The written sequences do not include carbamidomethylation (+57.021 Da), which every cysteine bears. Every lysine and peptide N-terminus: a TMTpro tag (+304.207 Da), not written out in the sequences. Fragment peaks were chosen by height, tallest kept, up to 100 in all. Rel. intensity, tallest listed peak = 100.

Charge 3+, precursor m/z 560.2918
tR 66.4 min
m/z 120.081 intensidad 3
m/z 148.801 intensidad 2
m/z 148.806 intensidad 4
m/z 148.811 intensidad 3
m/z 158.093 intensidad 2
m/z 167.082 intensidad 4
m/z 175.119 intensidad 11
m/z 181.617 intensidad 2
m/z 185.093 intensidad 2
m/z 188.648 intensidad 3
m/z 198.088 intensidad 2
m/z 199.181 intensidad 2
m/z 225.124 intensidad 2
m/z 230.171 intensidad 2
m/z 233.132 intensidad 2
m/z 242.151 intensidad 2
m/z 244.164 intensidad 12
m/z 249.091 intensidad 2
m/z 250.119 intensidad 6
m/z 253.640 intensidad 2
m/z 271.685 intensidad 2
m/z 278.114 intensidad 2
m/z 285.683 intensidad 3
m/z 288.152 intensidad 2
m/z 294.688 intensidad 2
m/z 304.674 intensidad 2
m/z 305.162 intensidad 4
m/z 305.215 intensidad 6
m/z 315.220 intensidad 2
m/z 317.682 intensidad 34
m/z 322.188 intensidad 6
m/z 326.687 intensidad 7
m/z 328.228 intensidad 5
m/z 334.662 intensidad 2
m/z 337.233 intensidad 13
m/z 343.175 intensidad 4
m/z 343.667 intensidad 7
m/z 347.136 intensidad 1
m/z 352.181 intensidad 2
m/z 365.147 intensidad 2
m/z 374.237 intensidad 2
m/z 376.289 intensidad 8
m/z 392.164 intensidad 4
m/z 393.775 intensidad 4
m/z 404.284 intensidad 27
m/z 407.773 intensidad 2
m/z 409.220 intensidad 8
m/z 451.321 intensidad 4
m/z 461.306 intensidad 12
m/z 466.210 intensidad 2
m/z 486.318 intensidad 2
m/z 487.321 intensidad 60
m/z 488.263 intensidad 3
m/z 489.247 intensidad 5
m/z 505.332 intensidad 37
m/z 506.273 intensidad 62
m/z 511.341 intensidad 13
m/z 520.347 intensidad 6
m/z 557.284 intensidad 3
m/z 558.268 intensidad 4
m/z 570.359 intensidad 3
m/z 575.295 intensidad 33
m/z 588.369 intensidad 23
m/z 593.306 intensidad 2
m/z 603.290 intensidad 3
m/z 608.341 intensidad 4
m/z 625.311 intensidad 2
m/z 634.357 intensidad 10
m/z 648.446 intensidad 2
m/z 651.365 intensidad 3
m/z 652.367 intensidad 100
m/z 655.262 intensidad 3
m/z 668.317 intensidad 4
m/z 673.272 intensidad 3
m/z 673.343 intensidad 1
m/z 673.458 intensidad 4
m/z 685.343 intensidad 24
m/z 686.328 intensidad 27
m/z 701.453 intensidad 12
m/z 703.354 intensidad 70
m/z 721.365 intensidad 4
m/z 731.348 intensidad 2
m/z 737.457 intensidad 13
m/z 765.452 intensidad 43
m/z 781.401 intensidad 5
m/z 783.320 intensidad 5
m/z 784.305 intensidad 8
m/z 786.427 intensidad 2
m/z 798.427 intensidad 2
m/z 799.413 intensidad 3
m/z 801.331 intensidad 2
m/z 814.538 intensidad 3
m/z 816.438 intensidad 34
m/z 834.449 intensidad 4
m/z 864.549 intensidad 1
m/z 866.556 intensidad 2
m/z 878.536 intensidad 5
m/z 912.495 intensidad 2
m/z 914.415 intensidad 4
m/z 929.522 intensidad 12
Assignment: VTM[+15.9949]ILQS[+79.9663]PSFR
Reliability: 0.99
Formula: C65[13C]7H121N16[15N]2O23PS; Source protein: Beta-adducin (Add2, Q9QYB8); Protein positions: 54-64; Protein's organism: Mus musculus; Observed mass: 1677.854 Da; Order not shown by the fragments: none
Peak identities: 652.367 = b(3), 703.354 = y(6)-98, 506.273 = y(4), 487.321 = b(2)-18, 765.452 = b(4), 505.332 = b(2), 816.438 = y(7)-98, 575.295 = y(5)-98, 404.284 = b(1), 588.369 = b(3)-64, 737.457 = a(4), 701.453 = b(4)-64, 929.522 = y(8)-98, 175.119 = y(1), 634.357 = b(3)-18, 409.220 = y(3), 376.289 = a(1), 784.305 = y(6)-17, 322.188 = y(2), 305.215 = tag ion, 783.320 = y(6)-18, 878.536 = b(5), 489.247 = y(4)-17, 914.415 = y(7), 305.162 = y(2)-17, 167.082 = internal-PS-18, 392.164 = y(6)-18^2, 488.263 = y(4)-18, 673.272 = y(5), 120.081 = immonium F, 814.538 = b(5)-64, 655.262 = y(5)-18, 288.152 = y(5)-98^2, 158.093 = y(1)-17, 242.151 = internal-LQ, 253.640 = y(4)^2, 249.091 = internal-TM[+15.9949], 185.093 = internal-PS, 352.181 = y(6)-98^2, 801.331 = y(6)

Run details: The specimen is from Mus musculus. Substantia nigra lysed in urea/SDS EPPS buffer, reduced, alkylated, SP3 cleanup, Lys-C/trypsin digestion, TMTpro labelling and pooling; Fe-NTA phosphopeptide enrichment, flow-through for total proteome with basic reversed-phase fractionation; Orbitrap Fusion Lumos/Eclipse LC-MS/MS. Peptides were generated by digestion with trypsin. Ions fragmented via HCD.